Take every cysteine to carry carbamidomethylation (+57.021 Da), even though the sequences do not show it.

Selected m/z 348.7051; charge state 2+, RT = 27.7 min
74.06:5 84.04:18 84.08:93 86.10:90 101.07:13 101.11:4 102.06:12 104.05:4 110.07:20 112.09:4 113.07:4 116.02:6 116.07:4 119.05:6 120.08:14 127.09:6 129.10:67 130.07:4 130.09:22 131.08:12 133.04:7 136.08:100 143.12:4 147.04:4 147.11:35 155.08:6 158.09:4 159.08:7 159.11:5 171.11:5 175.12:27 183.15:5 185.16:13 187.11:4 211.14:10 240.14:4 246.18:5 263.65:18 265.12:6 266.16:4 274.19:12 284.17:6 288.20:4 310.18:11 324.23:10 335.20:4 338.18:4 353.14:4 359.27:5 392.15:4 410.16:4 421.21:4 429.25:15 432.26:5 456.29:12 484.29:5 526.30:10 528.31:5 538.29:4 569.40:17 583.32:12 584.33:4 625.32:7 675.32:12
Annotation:
147.11: y1 +K
429.25: y4 +PAN
526.30: y5 +P
263.65: y5^2+
583.32: y6 +G
171.11: b2 +LG
129.10: y1-H2O
130.09: y1-NH3
143.12: a2
84.08: immonium K-NH3
86.10: immonium L/I
101.11: immonium K
First choice: LGPPANK
Match probability: 0.95
Lower-ranked matches: none in contention
Molecular formula: C31H53N9O9
Calculated monoisotopic mass: 695.3966 Da
Cleavages seen: 4 of 6
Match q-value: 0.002
Measured neutral mass: 695.396 Da
Order not shown by the fragments: P4-N6

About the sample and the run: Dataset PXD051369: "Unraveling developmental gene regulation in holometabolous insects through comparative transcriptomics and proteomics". Sample organism: Bombyx mori. Conditions of this sample: material: whole animal; time: egg, freshly laid (white); stage: egg. enzyme=trypsin. The measurements used Orbitrap Exploris 480 as the mass spectrometer and HCD for fragmentation.